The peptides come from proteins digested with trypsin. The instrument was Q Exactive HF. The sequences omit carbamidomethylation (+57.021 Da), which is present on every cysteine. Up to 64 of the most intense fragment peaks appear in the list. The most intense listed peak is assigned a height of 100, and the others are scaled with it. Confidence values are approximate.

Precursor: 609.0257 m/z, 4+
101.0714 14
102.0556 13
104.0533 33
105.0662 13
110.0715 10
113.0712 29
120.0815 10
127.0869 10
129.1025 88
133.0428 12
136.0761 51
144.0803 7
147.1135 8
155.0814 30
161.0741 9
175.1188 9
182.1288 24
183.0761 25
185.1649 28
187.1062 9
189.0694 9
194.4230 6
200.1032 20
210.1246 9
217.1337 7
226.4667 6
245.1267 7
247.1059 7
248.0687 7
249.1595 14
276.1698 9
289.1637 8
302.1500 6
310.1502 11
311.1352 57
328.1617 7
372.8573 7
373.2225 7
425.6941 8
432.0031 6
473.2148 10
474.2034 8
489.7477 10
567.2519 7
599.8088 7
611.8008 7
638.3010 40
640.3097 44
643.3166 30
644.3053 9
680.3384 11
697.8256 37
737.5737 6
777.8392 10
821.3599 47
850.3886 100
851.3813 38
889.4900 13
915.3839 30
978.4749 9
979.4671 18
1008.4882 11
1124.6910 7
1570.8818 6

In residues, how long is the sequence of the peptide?
The peptide is 20 residues long.

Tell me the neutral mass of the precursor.
Multiplying (m/z − 1.00728) by 4 gives a neutral mass of 2432.074 Da.

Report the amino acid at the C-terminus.
That is tyrosine (Y).

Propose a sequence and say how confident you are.
QAQYLGMSCDGPFKPDHYRY, 99%

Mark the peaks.
mz,ion
850.3886,y6
311.1352,b3-NH3
136.0761,immonium Y
821.3599,y13^2+
640.3097,y10^2+
638.3010,y4
697.8256,y11^2+
104.0533,immonium M
643.3166,b6-H2O
915.3839,y15^2+
155.0814,int. GP
183.0761,b2-NH3
200.1032,b2
101.0714,a1
133.0428,immonium C(cam)
310.1502,b3-H2O
777.8392,y12^2+
110.0715,immonium H
489.7477,y7^2+
120.0815,immonium F
127.0869,int. GP-CO
473.2148,b4-H2O
978.4749,y7
189.0694,int. GM
161.0741,int. GM-CO
644.3053,b6-NH3
276.1698,int. FK
425.6941,y6^2+
474.2034,b4-NH3
611.8008,y9^2+
217.1337,int. PF-CO
328.1617,b3
248.0687,int. SC
245.1267,int. PF
373.2225,int. PFK
302.1500,int. LGM

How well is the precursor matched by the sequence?
Theoretical m/z 609.0242; mass error +2.4 ppm.

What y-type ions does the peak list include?
y4, y6, y7, y9, y10, y11, y12, y13 and y15.

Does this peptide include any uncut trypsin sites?
Missed sites: 1, after R19.

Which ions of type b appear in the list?
b2 and b3.